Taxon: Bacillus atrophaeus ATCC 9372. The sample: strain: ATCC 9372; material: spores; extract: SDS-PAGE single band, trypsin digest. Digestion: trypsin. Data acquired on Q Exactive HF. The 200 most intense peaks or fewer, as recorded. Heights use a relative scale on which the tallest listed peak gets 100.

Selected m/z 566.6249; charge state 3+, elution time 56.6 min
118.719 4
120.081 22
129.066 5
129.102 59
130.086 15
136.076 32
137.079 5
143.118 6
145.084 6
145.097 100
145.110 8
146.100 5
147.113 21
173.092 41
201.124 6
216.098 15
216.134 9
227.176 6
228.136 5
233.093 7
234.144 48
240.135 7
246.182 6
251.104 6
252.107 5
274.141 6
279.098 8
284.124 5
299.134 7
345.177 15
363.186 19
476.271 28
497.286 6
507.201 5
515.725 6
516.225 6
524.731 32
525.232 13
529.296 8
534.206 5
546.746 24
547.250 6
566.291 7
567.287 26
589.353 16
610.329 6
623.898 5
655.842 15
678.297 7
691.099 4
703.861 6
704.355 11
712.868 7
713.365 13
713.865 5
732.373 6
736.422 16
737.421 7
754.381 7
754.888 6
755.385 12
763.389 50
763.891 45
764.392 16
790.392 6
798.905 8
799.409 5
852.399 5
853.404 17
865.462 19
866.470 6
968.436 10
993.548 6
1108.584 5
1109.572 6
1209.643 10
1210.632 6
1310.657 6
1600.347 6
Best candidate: TATNTTDKEFLLESK (high)
Elemental formula: C73H120N18O28 | Monoisotopic mass: 1696.8519 Da | Protein match: YodJ (BATR1942_08505, A0ABN3ZAT1) | Species: Bacillus atrophaeus | Measured neutral mass: 1696.853 Da
Peak annotations: 145.097 = a2, 129.102 = y1-H2O, 763.389 = y13++, 234.144 = y2, 763.891 = y13++ isotope, 173.092 = b2, 476.271 = y4, 546.746 = b10-NH3++, 120.081 = F immonium, 147.113 = y1, 363.186 = y3, 865.462 = y7, 764.392 = y13++ 2nd isotope, 589.353 = y5, 736.422 = y6, 345.177 = y3-H2O, 130.086 = y1-NH3, 216.098 = int TN, 655.842 = y11++, 704.355 = y12-NH3++, 1209.643 = y10, 216.134 = y2-H2O, 798.905 = y14++, 712.868 = y12++, 754.381 = y13-H2O++, 737.421 = y6 isotope, 993.548 = y8, 866.470 = y7 isotope, 790.392 = y14-NH3++, 274.141 = b3, 547.250 = b10-NH3++ isotope, 754.888 = y13-H2O++ isotope, 703.861 = y12-H2O++, 227.176 = int LL, 497.286 = y8++, 1108.584 = y9, 799.409 = y14++ isotope, 146.100 = a2 isotope